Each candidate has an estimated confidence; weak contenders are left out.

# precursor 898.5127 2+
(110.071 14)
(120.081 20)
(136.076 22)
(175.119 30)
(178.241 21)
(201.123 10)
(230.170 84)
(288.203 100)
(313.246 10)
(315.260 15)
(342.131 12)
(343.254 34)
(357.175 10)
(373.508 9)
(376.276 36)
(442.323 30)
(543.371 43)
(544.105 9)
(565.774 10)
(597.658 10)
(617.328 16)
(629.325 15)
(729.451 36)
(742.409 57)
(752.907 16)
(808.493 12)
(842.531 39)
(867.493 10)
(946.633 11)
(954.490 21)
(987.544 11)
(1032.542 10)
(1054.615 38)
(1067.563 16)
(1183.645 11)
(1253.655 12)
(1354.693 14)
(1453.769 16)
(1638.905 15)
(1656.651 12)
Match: [TMT6plex]-LVTWLPDIPEDIR
Certainty: confident, 99%
Elemental formula: C81[13C]4H135N18[15N]O23; Bonds covered: 9 of 12; Protein match: PNPLA domain-containing protein (MMP23B, A0ABI7YDC0); Protein positions: 510-522; Organism: Felis catus; Observed mass: 1795.011 Da
Fragment matches:
175.119	y1
288.203	y2
629.325	y5
742.409	y6
954.490	y8
1253.655	y10
1354.693	y11
1453.769	y12
343.254	b1
442.323	b2
543.371	b3
729.451	b4
842.531	b5
1054.615	b7
315.260	a1
201.123	int(VT)
342.131	int(PED)
230.170	whole tag

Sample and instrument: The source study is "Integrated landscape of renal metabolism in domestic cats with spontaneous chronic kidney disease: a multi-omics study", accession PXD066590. organism=Felis catus. Sample details: material: kidney medulla. The protease used was trypsin. The mass spectrometer used for acquisition was Orbitrap Fusion Lumos.